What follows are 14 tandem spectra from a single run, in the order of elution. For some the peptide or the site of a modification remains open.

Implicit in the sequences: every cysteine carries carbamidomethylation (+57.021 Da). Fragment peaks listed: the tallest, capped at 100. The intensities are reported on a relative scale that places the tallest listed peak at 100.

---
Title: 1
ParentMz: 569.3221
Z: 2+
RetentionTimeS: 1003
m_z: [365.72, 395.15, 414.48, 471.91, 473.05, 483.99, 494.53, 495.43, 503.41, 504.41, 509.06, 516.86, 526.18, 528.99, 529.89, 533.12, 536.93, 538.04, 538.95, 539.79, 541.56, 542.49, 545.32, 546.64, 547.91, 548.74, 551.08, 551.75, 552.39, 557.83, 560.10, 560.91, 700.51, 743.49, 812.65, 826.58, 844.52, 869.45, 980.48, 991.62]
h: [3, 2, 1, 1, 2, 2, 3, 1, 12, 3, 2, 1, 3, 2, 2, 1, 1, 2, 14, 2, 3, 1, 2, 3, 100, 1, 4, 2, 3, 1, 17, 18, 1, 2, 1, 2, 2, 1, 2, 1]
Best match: RSAGTK(carb)VTFK (favoured, 65%)
Observed mass: 1136.630 Da
Assigned peaks: 494.53 y(4), 495.43 y(4) iso1, 560.10 precursor-H2O 2+, 743.49 b(7), 844.52 b(8)

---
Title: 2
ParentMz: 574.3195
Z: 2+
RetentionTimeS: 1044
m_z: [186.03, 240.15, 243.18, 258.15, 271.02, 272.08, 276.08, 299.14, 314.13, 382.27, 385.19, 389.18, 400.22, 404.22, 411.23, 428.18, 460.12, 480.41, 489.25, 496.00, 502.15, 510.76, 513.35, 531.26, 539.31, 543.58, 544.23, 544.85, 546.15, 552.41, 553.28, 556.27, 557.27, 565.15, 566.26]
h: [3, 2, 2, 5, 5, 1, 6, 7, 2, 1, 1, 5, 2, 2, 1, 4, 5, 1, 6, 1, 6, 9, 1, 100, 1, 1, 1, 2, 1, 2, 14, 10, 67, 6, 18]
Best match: (carb)-TISVDKGKEK (uncertain, 40%)
Observed mass: 1146.624 Da
Assigned peaks: 276.08 y(2), 531.26 a(5), 566.26 precursor-NH3 2+

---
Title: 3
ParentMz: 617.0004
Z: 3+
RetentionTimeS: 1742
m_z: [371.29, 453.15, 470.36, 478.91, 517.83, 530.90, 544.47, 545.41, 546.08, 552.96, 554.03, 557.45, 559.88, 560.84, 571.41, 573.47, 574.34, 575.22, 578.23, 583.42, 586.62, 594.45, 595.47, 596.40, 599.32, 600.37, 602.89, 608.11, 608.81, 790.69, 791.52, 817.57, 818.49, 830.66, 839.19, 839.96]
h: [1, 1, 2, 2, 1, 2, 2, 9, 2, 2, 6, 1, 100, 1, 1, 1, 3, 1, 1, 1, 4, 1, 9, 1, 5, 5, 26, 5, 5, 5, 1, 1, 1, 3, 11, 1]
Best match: (carb)-TAPPGKRMGHAGAIISGGK (outside chance, 30%); or TAPPGK(carb)RMGHAGAIISGGK (outside chance, 5%)
Observed mass: 1847.979 Da
Assigned peaks for the first candidate: 470.36 b(9) 2+, 545.41 y(17) 3+, 595.47 b(6), 596.40 b(6) iso1, 602.89 b(12) 2+

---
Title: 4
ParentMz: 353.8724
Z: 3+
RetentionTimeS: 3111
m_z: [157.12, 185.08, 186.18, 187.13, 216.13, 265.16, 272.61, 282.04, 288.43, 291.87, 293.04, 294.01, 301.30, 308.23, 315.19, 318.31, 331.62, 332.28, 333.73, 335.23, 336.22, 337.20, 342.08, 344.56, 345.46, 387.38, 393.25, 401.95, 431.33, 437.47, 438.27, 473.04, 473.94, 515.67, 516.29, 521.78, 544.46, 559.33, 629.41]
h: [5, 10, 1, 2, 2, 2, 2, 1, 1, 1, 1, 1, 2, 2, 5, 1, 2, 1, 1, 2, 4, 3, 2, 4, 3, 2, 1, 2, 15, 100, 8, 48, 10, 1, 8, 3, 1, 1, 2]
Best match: SVAEEIIK(carb)K (favoured, 80%); or SVAEEIIKK(carb) (outside chance, 5%)
Observed mass: 1058.595 Da
Assigned peaks for the first candidate: 185.08 b(4)-H2O 2+, 315.19 b(6) 2+, 431.33 y(3), 437.47 y(7) 2+, 516.29 b(5)

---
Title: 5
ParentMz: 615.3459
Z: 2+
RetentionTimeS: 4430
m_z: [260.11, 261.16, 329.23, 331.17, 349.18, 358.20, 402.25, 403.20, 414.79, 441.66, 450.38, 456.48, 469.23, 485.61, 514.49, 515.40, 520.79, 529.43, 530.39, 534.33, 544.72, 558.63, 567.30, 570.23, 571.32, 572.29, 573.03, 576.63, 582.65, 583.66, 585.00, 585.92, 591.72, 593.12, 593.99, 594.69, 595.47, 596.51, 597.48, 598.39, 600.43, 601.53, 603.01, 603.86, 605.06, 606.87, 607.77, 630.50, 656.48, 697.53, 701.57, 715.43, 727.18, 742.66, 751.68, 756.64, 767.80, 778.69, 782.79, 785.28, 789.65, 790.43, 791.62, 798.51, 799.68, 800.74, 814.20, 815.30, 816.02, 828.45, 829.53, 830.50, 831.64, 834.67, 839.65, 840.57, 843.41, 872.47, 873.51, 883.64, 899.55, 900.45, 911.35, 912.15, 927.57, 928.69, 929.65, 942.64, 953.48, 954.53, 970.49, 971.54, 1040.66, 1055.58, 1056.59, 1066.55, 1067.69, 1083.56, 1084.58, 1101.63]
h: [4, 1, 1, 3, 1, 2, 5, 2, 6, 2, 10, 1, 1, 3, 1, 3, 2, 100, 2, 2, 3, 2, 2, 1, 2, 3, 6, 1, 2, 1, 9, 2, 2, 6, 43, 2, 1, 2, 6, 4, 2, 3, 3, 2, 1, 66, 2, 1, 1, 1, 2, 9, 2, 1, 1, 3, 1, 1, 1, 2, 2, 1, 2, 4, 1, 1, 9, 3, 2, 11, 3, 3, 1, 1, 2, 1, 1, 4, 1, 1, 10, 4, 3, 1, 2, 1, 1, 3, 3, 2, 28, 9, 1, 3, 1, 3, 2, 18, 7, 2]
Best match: (carb)-EARESVLAALK (favoured, 80%)
Observed mass: 1228.677 Da
Assigned peaks: 260.11 y(2), 331.17 y(3), 402.25 y(4), 403.20 y(4) iso1, 450.38 b(8) 2+, 515.40 y(5), 529.43 y(10) 2+ or b(4), 597.48 y(6)-NH3, 701.57 y(7), 715.43 b(6), 828.45 b(7), 829.53 b(7) iso1, 830.50 y(8), 831.64 y(8) iso1, 899.55 b(8), 900.45 b(8) iso1, 953.48 b(9)-NH3, 954.53 b(9)-NH3 iso1, 970.49 b(9), 971.54 b(9) iso1, 1055.58 a(10), 1066.55 b(10)-NH3, 1067.69 b(10)-NH3 iso1, 1083.56 b(10), 1084.58 b(10) iso1

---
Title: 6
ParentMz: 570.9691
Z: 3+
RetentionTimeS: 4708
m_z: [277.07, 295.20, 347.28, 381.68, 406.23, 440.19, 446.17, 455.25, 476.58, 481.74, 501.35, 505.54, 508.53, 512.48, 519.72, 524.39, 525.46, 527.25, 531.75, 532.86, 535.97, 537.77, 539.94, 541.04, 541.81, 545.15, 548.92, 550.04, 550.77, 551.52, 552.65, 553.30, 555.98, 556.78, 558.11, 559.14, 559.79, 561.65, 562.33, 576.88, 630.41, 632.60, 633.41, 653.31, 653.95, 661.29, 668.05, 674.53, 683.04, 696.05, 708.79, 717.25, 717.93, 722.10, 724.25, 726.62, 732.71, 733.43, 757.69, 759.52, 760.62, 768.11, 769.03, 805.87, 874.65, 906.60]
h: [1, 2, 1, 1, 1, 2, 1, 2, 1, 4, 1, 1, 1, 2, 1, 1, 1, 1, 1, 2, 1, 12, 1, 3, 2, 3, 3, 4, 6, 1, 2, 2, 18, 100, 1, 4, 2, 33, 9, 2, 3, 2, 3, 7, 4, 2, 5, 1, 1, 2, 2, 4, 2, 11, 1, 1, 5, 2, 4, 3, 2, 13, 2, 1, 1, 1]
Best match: (carb)-GPAHNREFEAIVSLK (uncertain, 40%)
Observed mass: 1709.885 Da
Assigned peaks: 537.77 y(14) 3+, 576.88 b(10) 2+, 630.41 y(6), 633.41 b(11) 2+, 653.31 y(11) 2+, 722.10 y(12) 2+, 757.69 y(13) 2+, 759.52 y(7)

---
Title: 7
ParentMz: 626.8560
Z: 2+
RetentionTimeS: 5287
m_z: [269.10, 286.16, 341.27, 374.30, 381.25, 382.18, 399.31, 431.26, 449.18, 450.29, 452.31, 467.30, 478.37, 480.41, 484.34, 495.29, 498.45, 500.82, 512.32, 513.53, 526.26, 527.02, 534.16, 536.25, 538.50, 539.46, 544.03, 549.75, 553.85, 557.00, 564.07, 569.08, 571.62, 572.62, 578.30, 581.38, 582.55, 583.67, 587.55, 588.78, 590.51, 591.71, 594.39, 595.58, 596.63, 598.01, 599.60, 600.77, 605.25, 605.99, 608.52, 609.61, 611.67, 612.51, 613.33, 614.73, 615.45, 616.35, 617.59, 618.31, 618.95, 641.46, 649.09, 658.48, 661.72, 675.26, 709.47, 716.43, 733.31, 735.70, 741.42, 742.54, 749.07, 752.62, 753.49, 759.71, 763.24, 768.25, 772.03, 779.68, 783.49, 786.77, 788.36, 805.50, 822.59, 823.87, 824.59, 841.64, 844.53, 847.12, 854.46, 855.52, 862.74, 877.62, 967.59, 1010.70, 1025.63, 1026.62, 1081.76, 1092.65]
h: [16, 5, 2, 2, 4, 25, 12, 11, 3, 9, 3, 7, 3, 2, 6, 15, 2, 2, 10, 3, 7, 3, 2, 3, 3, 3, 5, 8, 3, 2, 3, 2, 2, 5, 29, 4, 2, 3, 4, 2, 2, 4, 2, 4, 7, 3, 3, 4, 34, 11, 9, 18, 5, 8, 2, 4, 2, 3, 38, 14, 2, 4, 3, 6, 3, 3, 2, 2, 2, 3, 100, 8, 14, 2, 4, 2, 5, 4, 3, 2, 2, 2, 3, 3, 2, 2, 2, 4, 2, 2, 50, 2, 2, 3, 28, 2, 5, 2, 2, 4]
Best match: K(carb)NLIYFGNLK (favoured, 75%); or (carb)-KNLIYFGNLK (outside chance, 10%)
Observed mass: 1251.697 Da
Assigned peaks for the first candidate: 269.10 b(2)-NH3, 286.16 b(2), 374.30 y(3), 381.25 b(3)-H2O, 382.18 b(3)-NH3, 399.31 b(3), 431.26 y(4), 495.29 b(4)-NH3, 512.32 b(4), 578.30 y(5), 617.59 precursor-H2O 2+, 741.42 y(6), 742.54 y(6) iso1, 805.50 b(6)-NH3, 854.46 y(7), 855.52 y(7) iso1, 967.59 y(8)

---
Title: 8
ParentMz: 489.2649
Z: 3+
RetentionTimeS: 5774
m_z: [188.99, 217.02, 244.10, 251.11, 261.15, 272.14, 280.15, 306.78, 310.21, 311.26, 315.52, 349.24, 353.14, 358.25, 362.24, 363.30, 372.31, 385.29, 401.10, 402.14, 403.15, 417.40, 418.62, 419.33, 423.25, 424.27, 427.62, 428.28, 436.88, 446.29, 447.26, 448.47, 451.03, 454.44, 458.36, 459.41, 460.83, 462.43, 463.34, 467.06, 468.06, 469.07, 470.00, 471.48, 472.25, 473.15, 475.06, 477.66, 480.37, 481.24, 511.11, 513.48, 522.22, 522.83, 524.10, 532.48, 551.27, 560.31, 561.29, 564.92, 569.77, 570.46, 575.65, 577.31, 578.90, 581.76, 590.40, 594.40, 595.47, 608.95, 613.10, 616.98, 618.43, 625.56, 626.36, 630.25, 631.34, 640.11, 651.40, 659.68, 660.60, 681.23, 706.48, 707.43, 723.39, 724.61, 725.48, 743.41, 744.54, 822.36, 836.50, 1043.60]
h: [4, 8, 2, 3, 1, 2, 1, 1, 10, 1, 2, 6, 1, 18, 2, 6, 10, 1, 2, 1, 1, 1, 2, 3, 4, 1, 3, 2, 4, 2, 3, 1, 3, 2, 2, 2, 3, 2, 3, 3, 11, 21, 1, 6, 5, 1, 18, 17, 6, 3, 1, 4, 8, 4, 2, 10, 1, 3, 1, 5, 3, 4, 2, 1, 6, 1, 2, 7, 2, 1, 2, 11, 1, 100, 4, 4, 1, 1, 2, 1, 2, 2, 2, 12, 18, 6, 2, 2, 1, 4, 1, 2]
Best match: DTWRALEK(carb)LYK (probable, 90%)
Observed mass: 1464.773 Da; Order not shown by the fragments: D1-T2, Y10-K11
Assigned peaks: 217.02 b(2), 310.21 y(2), 372.31 b(6) 2+, 423.25 y(3), 424.27 y(3) iso1, 436.88 b(7) 2+, 454.44 y(7) 2+, 532.48 y(8) 2+, 578.90 b(9) 2+, 594.40 y(4), 595.47 y(4) iso1, 625.56 y(9) 2+, 630.25 b(5), 631.34 b(5) iso1, 723.39 y(5), 743.41 b(6), 744.54 b(6) iso1

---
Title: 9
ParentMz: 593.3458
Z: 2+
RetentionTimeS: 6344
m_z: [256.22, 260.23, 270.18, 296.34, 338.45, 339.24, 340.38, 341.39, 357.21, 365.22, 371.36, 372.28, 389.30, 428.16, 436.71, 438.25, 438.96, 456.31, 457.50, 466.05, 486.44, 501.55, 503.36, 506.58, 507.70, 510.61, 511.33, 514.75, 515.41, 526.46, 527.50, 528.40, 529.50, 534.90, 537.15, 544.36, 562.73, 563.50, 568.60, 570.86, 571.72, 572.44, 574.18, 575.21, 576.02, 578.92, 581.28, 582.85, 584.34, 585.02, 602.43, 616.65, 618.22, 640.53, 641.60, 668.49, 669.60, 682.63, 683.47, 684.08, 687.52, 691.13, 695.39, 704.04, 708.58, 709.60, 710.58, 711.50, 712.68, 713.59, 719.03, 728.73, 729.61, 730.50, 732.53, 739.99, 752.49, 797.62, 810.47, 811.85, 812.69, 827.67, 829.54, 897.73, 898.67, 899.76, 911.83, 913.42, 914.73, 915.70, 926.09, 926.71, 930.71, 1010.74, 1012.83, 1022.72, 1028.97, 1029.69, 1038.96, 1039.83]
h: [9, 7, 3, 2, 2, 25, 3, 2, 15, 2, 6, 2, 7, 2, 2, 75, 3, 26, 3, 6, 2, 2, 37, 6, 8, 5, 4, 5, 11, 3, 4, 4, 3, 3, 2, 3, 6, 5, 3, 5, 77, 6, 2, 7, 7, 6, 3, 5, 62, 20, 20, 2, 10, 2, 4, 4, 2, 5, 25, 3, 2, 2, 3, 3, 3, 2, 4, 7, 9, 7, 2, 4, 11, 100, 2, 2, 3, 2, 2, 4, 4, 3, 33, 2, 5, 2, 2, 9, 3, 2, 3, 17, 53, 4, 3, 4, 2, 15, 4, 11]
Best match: (carb)-LVTVQVNELK (probable, 90%)
Observed mass: 1184.677 Da; Order not shown by the fragments: L9-K10
Assigned peaks: 256.22 b(2), 260.23 y(2), 339.24 b(3)-H2O, 357.21 b(3), 389.30 y(3), 438.25 b(4)-H2O, 456.31 b(4), 457.50 b(4) iso1, 503.36 y(4), 515.41 y(9) 2+, 602.43 y(5), 683.47 b(6), 730.50 y(6), 829.54 y(7), 926.71 b(8), 930.71 y(8), 1029.69 y(9)

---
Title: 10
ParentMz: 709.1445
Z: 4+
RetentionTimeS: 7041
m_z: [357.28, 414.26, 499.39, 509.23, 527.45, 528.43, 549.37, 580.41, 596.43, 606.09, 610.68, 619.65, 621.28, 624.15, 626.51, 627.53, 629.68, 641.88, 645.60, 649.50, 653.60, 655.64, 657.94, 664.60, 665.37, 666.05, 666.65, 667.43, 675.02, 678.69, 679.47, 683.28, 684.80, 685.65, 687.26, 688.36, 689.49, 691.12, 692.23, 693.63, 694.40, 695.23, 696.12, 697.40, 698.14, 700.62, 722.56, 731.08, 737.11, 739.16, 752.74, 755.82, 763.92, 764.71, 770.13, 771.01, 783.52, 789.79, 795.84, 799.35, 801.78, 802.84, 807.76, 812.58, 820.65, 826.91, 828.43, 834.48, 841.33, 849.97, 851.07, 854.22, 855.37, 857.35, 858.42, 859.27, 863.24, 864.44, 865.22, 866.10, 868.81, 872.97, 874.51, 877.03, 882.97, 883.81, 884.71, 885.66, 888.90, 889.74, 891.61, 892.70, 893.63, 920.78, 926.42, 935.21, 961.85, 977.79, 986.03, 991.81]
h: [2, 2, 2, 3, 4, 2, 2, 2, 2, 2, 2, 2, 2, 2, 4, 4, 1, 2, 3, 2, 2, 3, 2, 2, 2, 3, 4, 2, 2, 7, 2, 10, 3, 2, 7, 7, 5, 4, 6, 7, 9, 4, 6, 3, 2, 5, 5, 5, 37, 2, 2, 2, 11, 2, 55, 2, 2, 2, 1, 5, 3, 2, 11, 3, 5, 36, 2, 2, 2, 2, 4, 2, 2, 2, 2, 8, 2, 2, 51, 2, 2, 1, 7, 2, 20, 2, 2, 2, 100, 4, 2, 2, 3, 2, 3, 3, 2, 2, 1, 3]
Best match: GLADGLVSGAAHSTADTVRPALQIIK(carb)TK (uncertain, 45%); or GLADGLVSGAAHSTADTVRPALQIIKTK(carb) (outside chance, 30%)
Observed mass: 2832.549 Da
Assigned peaks for the first candidate: 737.11 y(21) 3+, 763.92 y(13) 2+ or y(22)-H2O 3+, 770.13 y(22) 3+ or b(9), 807.76 y(23) 3+, 826.91 y(24) 3+, 859.27 y(25)-NH3 3+ or y(25)-H2O 3+, 865.22 y(25) 3+, 882.97 y(26)-NH3 3+ or y(26)-H2O 3+, 888.90 y(26) 3+

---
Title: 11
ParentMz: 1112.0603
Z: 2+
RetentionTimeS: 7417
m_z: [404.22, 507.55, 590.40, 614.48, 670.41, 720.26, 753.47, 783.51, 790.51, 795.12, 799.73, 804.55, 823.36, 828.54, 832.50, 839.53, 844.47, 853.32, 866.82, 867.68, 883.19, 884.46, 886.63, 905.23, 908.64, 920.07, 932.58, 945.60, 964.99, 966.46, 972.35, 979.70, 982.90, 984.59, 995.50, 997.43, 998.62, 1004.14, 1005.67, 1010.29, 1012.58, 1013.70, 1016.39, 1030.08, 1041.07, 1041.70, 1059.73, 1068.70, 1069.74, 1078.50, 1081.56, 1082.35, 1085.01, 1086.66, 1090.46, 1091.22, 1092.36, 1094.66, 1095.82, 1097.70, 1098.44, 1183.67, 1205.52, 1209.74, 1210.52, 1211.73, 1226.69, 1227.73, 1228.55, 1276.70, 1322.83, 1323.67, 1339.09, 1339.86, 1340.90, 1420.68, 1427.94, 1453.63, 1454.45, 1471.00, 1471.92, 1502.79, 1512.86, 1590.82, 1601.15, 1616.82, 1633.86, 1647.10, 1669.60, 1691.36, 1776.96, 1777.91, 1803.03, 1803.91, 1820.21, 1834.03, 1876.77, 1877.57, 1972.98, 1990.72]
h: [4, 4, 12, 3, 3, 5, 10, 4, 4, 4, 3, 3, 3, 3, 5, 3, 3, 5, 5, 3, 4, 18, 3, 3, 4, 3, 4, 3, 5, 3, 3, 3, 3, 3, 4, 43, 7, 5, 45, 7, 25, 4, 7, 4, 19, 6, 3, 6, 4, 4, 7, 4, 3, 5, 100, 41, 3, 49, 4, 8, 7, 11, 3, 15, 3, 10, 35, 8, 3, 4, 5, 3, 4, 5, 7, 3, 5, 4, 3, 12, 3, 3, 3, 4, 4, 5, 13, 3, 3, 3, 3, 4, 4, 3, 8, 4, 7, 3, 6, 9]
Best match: (carb)-VAPPFRTAEVDIMYGEGISK (probable, 85%)
Observed mass: 2222.106 Da; Order not shown by the fragments: F5-R6, T7-E9, V10-D11, G15-E16, G17-K20
Assigned peaks: 404.22 y(4), 590.40 y(6), 753.47 y(7), 884.46 y(8), 908.64 y(16) 2+, 984.59 a(9), 997.43 y(9), 998.62 y(9) iso1, 1005.67 y(18) 2+, 1012.58 b(9), 1013.70 b(9) iso1, 1041.07 y(19) 2+, 1094.66 b(10)-NH3, 1095.82 b(10)-NH3 iso1, 1209.74 b(11)-NH3, 1211.73 y(11), 1226.69 b(11), 1227.73 b(11) iso1, 1339.86 b(12), 1471.00 b(13), 1471.92 b(13) iso1, 1512.86 y(14), 1616.82 b(14)-NH3, 1633.86 b(14), 1972.98 b(18)-NH3

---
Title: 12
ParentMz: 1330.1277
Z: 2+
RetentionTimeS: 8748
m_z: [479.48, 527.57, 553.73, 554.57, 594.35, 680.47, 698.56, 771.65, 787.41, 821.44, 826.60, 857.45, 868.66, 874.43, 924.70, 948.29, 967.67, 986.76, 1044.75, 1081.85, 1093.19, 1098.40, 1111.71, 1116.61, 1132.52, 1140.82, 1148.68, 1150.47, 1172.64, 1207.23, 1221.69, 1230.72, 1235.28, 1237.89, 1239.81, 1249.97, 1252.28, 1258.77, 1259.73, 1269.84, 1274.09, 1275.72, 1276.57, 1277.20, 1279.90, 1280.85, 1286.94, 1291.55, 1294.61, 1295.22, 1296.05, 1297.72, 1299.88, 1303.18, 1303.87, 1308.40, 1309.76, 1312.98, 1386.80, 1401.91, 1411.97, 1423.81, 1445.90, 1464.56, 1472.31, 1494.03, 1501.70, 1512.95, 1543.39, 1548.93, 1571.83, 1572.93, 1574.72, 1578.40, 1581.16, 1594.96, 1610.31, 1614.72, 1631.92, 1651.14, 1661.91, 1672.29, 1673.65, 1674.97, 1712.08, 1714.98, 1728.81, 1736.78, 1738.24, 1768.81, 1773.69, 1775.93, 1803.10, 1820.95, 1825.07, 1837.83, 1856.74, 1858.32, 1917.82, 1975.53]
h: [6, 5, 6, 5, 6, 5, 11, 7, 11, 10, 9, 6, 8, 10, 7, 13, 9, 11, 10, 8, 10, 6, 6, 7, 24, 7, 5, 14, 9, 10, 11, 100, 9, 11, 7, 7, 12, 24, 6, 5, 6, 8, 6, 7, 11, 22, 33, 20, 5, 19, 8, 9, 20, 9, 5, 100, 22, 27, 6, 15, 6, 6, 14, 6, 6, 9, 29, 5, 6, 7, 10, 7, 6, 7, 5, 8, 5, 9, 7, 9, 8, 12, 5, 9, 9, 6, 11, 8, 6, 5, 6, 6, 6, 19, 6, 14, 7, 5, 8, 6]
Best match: (carb)-GVPVTVGSVFTADQFYNDDSQIEK (probable, 85%)
Observed mass: 2658.241 Da; Order not shown by the fragments: G1-V2, P3-V9, T11-A12, N17-K24
Assigned peaks: 479.48 b(5)-H2O, 821.44 b(9)-H2O, 986.76 b(10), 1111.71 y(9), 1140.82 b(12)-H2O, 1230.72 y(22) 2+, 1258.77 y(10), 1259.73 y(10) iso1, 1386.80 y(11), 1401.91 b(14), 1501.70 y(12), 1548.93 b(15), 1712.08 b(16), 1820.95 y(15)

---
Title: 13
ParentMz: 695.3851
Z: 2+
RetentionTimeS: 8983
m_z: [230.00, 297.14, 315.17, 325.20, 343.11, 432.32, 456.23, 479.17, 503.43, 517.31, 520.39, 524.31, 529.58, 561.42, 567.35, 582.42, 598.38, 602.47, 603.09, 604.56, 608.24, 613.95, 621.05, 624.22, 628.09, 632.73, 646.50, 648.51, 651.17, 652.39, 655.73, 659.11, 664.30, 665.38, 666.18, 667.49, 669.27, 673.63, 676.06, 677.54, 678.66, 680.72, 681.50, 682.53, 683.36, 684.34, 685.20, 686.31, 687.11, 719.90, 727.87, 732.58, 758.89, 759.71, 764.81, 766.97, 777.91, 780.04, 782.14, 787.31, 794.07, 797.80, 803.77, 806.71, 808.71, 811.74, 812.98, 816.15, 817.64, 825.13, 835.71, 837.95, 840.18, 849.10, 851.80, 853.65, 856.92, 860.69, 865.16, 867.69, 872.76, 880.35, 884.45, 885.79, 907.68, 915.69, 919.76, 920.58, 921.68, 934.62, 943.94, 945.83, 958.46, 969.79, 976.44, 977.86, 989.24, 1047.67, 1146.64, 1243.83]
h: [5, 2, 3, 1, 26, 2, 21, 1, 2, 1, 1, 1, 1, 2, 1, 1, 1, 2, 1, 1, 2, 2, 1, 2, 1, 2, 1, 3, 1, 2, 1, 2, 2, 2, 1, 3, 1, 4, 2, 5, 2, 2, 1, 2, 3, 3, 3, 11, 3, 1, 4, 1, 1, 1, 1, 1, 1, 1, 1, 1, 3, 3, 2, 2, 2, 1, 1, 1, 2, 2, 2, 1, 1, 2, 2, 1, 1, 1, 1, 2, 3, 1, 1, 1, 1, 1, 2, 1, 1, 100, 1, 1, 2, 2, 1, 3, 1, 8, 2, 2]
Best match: (carb)-DALIPYIESVVK (probable, 85%)
Observed mass: 1388.756 Da; Order not shown by the fragments: D1-A2, P5-E8, S9-K12
Assigned peaks: 230.00 b(2), 315.17 a(3), 343.11 b(3), 456.23 b(4), 686.31 precursor-H2O 2+, 934.62 y(8), 958.46 b(8), 1047.67 y(9)

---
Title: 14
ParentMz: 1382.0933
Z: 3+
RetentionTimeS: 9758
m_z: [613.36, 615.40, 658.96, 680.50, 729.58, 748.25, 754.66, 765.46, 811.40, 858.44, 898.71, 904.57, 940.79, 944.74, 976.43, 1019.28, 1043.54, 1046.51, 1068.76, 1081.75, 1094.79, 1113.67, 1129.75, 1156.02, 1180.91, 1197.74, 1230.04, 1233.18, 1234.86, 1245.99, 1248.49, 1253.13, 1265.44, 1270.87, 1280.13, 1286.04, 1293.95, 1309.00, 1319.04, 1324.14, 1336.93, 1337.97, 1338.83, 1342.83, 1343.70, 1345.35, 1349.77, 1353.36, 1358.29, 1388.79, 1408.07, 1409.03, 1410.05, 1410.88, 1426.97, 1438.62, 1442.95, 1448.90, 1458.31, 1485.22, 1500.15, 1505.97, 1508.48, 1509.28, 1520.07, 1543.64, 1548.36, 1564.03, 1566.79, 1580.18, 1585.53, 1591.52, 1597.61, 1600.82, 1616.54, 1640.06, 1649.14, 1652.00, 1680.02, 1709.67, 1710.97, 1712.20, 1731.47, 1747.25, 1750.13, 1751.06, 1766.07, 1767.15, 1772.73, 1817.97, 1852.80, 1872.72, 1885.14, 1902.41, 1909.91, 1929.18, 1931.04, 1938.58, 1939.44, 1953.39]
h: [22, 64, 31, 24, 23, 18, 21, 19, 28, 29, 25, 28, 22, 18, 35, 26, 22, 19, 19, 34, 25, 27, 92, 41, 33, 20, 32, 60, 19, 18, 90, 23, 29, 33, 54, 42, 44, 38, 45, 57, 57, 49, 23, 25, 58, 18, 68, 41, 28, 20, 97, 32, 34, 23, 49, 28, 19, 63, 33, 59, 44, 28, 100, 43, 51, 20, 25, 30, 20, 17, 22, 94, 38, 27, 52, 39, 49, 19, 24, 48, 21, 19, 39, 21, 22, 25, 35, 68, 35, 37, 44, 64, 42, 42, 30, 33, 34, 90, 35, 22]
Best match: TLLAQTLARILNVPFAIADATSLTEAGYVGEDVENILLK picked at isotope +1 (probable, 90%)
Observed mass: 4143.258 Da (M+1 peak); Order not shown by the fragments: T1-I10, L11-N12, P14-L23, G27-V29, G30-V33, N35-K39
Assigned peaks: 729.58 y(6), 940.79 a(9), 1081.75 b(10), 1129.75 y(10), 1197.74 b(23) 2+, 1248.49 b(24) 2+, 1309.00 b(12), 1408.07 b(13), 1409.03 b(13) iso1, 1448.90 y(13), 1520.07 y(14), 1649.14 y(15), 1750.13 y(16), 1751.06 y(16) iso1, 1772.73 b(34) 2+

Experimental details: Sample origin: Bacillus subtilis subsp. subtilis str. 168. Recorded for this sample: strain: 168 trp+; material: cells; extract: Lys-C digest; method: LTQ Orbitrap Elite, CID. Which fragmentation method? CID. Expect fragment mass errors of up to 0.5 m/z.